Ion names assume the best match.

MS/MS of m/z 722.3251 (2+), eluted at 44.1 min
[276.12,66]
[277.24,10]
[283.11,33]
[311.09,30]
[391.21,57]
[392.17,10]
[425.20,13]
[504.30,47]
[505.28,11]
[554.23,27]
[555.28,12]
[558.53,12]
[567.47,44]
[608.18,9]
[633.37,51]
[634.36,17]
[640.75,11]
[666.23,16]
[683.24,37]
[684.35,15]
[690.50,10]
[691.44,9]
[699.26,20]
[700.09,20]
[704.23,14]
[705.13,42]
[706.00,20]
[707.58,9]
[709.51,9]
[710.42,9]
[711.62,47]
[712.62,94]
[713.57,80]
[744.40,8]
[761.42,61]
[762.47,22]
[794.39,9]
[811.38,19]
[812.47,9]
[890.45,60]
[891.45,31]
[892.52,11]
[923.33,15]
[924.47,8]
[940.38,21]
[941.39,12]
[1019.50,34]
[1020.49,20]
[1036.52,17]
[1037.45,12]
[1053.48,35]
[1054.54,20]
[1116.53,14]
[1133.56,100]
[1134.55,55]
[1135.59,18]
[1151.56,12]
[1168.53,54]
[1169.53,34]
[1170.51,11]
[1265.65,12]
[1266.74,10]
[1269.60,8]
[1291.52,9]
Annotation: 1133.56 y9 | 276.12 y2 | 761.42 y6 | 890.45 y7 | 391.21 y3 | 1134.55 y9+i | 1168.53 b9 | 633.37 y5 | 504.30 y4 | 567.47 y9^2 | 683.24 b5 | 1053.48 b8 | 1169.53 b9+i | 1019.50 y8 | 283.11 a2 | 891.45 y7+i | 311.09 b2 | 554.23 b4 | 762.47 y6+i | 940.38 b7 | 1054.54 b8+i | 1020.49 y8+i | 811.38 b6 | 634.36 y5+i | 1036.52 b8-17 | 666.23 b5-17 | 923.33 b7-17 | 684.35 b5+i | 1116.53 y9-17 | 425.20 b3 | 555.28 b4+i | 941.39 b7+i | 1037.45 b8-17+i | 1151.56 b9-17 | 640.75 y10^2 | 505.28 y4+i | 392.17 y3+i | 812.47 b6+i | 794.39 b6-17 | 744.40 y6-17 | 924.47 b7-17+i | 1269.60 b10
Proposed peptides: {"YFNEEQELDTR": 0.99}
Elemental formula: C62H90N16O24
Precursor mass error: +2.9 ppm
Intensity explained: 71%
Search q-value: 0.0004

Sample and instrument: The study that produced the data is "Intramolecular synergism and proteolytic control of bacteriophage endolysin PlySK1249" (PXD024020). Organisms in this study: Streptococcus agalactiae FSL S3-026 and Streptococcus dysgalactiae subsp. equisimilis SK1249. The enzyme used for digestion was trypsin. Expect fragment mass errors of up to 0.5 m/z.